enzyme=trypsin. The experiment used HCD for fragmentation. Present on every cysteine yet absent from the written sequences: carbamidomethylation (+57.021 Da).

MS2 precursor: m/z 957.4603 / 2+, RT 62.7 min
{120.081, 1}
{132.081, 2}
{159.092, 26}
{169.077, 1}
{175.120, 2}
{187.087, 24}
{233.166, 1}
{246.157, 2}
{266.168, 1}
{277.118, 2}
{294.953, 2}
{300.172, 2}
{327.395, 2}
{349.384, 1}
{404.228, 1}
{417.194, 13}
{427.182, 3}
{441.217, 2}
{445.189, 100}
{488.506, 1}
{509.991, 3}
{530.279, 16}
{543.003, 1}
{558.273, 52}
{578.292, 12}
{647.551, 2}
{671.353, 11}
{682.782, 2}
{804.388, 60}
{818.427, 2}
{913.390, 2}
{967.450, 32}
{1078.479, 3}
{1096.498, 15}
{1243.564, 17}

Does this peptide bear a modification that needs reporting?
Yes, this peptide carries cyclisation to pyroglutamate on the N-terminus.

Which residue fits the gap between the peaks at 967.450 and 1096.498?
gap=129.048; residue=glutamate (E); residue mass=129.043

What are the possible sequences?
(pyro)-QFWLLFEYPESSSAAR 0.99

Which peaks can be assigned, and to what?
120.08 → immonium F
159.09 → immonium W
175.12 → y1+
246.16 → y2+
277.12 → int. FE
300.17 → int. WL
404.23 → y4+
417.19 → a3+
427.18 → b3-H2O+
445.19 → b3+
530.28 → a4+
558.27 → b4+
578.29 → y6+
671.35 → b5+
804.39 → y8+
818.43 → b6+
967.45 → y9+
1078.48 → y10-H2O+
1096.50 → y10+
1243.56 → y11+

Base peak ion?
At m/z 445.189: b3+, corresponding to the first 3 residues (QFW), charge 1+.